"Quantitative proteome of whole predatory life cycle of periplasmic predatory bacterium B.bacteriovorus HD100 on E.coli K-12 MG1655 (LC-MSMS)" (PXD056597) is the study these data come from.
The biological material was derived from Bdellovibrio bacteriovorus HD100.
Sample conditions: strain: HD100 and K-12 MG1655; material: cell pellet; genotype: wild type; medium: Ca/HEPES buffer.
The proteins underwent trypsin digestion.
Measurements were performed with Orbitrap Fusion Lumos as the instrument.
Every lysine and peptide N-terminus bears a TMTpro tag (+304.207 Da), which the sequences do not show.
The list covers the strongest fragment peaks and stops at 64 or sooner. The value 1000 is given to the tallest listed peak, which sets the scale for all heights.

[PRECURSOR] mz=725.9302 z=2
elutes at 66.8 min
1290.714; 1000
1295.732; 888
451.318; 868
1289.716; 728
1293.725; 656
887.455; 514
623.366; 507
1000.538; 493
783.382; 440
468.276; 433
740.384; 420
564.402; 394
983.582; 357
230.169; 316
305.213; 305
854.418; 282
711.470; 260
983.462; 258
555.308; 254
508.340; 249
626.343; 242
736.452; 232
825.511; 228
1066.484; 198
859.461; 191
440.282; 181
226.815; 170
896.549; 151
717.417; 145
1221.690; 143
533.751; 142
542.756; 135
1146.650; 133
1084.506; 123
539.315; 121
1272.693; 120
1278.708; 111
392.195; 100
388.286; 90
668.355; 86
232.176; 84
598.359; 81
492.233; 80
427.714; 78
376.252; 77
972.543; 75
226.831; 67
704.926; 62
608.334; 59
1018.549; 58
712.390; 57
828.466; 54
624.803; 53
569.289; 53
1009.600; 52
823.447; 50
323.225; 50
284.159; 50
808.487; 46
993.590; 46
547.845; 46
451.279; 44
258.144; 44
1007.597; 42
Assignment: YSANFLK
Chance of being right: 99%
Other contenders: none
PTMs: only the fixed ones
Bond coverage: 6 of 6
Observed mass: 1449.846 Da
Order not shown by the fragments: none
Labelled peaks:
1290.714; 1000 ?
1295.732; 888 ?
451.318; 868 y1
1289.716; 728 ?
1293.725; 656 ?
887.455; 514 b5
623.366; 507 ?
1000.538; 493 b6
783.382; 440 ?
468.276; 433 b1
740.384; 420 b4
564.402; 394 y2
983.582; 357 y6
230.169; 316 ?
305.213; 305 tag ion
854.418; 282 ?
711.470; 260 y3
983.462; 258 ?
555.308; 254 b2
508.340; 249 ?
626.343; 242 b3
736.452; 232 ?
825.511; 228 y4
1066.484; 198 ?
859.461; 191 a5
440.282; 181 a1
226.815; 170 ?
896.549; 151 y5
717.417; 145 p-NH3^2+
1221.690; 143 ?
533.751; 142 ?
542.756; 135 ?
1146.650; 133 ?
1084.506; 123 ?
539.315; 121 ?
1272.693; 120 ?
1278.708; 111 ?
392.195; 100 ?
388.286; 90 ?
668.355; 86 ?
232.176; 84 ?
598.359; 81 ?
492.233; 80 ?
427.714; 78 ?
376.252; 77 ?
972.543; 75 a6
226.831; 67 ?
704.926; 62 ?
608.334; 59 b3-H2O
1018.549; 58 ?
712.390; 57 a4
828.466; 54 ?
624.803; 53 ?
569.289; 53 ?
1009.600; 52 ?
823.447; 50 ?
323.225; 50 ?
284.159; 50 ?
808.487; 46 y4-NH3
993.590; 46 ?
547.845; 46 ?
451.279; 44 ?
258.144; 44 ?
1007.597; 42 ?